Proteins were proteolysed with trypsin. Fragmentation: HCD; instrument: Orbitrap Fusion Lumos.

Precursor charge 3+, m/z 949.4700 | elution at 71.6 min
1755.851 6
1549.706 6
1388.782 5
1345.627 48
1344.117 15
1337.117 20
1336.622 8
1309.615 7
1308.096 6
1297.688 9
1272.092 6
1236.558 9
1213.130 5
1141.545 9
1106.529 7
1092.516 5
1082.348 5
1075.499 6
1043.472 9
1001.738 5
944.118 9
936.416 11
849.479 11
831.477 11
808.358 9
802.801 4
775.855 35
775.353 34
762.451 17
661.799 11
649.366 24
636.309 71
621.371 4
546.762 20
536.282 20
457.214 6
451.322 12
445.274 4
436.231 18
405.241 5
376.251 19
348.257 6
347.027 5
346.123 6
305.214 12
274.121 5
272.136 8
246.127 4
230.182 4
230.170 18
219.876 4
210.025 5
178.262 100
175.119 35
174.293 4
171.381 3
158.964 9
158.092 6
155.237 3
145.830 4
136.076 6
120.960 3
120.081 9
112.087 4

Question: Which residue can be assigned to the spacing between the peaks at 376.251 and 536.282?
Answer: The residue matching the gap of 160.031 is cysteine (C) with carbamidomethylation, residue mass 160.031.

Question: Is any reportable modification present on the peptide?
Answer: Yes. Modification list: a TMTpro tag on the N-terminus and carbamidomethylation on C2.

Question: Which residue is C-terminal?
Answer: Arginine [R].

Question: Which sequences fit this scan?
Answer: (+304.21)-AC(+57.02)LISLGYDVENDRQGDAEFNR
ID confidence: probable
Close rivals: n/a

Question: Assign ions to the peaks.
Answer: 112.087 R-NH3 immonium | 120.081 F immonium | 136.076 Y immonium | 158.092 y1-NH3 | 175.119 y1 | 246.127 int(C(+57.02)L-CO) | 272.136 y2-NH3 | 274.121 int(C(+57.02)L) | 305.214 cleaved tag | 348.257 a1 | 376.251 b1 | 436.231 y3 | 457.214 int(DRQG) | 536.282 b2 | 546.762 y9^2+ | 621.371 a3 | 636.309 y5 | 649.366 b3 | 762.451 b4 | 775.353 y13^2+ | 775.855 y13^2+ isotope | 808.358 y7 | 831.477 b5-H2O | 849.479 b5 | 936.416 y8 | 1075.499 y9-NH3 | 1092.516 y9 | 1141.545 b18^2+ | 1297.688 b9 | 1336.622 b21^2+ | 1337.117 b21^2+ isotope | 1549.706 y13